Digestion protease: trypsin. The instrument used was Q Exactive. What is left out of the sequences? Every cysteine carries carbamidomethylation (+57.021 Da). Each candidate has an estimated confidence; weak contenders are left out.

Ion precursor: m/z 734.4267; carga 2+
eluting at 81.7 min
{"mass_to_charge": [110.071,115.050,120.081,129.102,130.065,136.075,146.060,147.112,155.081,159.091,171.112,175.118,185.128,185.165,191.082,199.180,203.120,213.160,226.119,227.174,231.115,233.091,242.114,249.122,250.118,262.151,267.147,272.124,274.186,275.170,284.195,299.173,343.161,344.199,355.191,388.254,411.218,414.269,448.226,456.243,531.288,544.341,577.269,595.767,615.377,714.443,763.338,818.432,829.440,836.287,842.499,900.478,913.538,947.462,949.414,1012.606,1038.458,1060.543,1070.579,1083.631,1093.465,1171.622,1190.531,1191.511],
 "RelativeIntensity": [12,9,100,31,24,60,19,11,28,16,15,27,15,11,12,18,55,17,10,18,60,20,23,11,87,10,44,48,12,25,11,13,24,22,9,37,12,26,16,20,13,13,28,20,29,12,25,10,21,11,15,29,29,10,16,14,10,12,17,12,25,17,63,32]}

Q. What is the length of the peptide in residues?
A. A total of 16 residues.

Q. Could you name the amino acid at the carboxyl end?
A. The residue is lysine (K).

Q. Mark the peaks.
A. 147.112: y1 | 275.170: y3 | 388.254: y4 | 544.341: y6 | 615.377: y7 | 714.443: y8 | 842.499: y9 | 913.538: y10 | 1012.606: y11 | 1083.631: y12 | 272.124: b3 | 456.243: b5 | 129.102: y1-H2O

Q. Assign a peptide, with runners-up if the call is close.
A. GDVLAVAQVAGVLGAK
Confidence: 0.99

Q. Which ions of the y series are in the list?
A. y1, y3, y4, y6, y7, y8, y9, y10, y11 and y12.